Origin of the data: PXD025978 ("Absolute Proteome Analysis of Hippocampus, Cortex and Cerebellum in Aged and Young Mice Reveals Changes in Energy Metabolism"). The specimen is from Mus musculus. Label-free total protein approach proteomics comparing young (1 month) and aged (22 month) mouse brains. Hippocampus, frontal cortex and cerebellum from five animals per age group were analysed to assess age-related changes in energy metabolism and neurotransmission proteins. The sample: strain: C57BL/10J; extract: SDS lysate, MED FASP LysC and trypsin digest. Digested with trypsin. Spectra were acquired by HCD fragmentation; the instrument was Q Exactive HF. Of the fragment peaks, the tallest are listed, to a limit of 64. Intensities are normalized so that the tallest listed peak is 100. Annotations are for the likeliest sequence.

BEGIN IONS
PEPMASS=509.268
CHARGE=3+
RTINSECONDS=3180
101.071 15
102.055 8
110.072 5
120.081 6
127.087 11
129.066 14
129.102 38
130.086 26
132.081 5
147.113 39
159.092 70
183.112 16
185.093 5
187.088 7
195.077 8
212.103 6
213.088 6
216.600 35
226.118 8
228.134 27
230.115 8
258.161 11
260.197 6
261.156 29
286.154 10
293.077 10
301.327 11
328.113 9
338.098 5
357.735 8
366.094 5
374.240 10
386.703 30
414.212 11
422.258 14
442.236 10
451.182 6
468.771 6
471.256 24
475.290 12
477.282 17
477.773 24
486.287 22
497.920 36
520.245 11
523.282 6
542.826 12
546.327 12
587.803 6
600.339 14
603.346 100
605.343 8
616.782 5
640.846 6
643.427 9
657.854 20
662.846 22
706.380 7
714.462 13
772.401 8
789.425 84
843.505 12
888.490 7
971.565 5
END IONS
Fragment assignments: y1 = 147.113 | y2 = 260.197 | y5 = 643.427 | y6 = 714.462 | y6++ = 357.735 | y7 = 843.505 | y7++ = 422.258 | y8 = 971.565 | y8++ = 486.287 | y9++ = 542.826 | y10++ = 600.339 | y11++ = 657.854 | y12++ = 706.380 | y12+++ = 471.256 | b2 = 212.103 | y1-H2O = 129.102 | y1-NH3 = 130.086 | y8-H2O++ = 477.282 | y8-NH3++ = 477.773 | b2-NH3 = 195.077 | int PDD = 328.113 | imm. Q = 101.071 | imm. E = 102.055
Candidate peptides:
- NPDDLQEANRLIK (probable, 90%)
Modifications: none
Chemical formula: C64H108N20O23
Explained intensity: 34%
Organism: Mus musculus
Order not shown by the fragments: N9-L11
Looks chimeric with: GAVWGATLNK [z=2] - b2 = 129.066 | b3 = 228.134 | y2 = 261.156 | y3 = 374.240 | b4 = 414.212 | y4 = 475.290 | y5 = 546.327 | y6 = 603.346 | y7 = 789.425 | y8 = 888.490